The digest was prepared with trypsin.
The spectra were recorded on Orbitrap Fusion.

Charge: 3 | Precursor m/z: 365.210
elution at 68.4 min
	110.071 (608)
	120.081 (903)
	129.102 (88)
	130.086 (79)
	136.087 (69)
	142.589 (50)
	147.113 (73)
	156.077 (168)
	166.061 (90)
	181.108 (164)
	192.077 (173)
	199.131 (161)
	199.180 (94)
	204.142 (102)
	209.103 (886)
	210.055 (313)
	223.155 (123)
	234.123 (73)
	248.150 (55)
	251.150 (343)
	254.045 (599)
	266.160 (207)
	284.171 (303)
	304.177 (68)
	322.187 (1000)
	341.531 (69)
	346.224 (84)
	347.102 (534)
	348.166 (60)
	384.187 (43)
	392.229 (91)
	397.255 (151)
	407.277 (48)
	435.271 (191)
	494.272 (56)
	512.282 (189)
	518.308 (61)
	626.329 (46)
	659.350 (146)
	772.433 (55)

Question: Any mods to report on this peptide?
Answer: No, nothing to report.

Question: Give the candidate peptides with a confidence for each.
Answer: AHLLFDLHK
Match probability: 99%
Could also be: none found

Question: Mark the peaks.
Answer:
322.19 b3
120.08 Imm-F
209.10 b2
110.07 Imm-H
251.15 int HL
284.17 y2
266.16 y2-H2O
435.27 b4
512.28 y4
181.11 a2
199.13 y3^2
397.26 y3
659.35 y5
223.16 int HL-CO
129.10 y1-H2O
130.09 y1-NH3
147.11 y1
341.53 y8^3
304.18 b3-H2O
494.27 y4-H2O
772.43 y6
142.59 y2^2
407.28 a4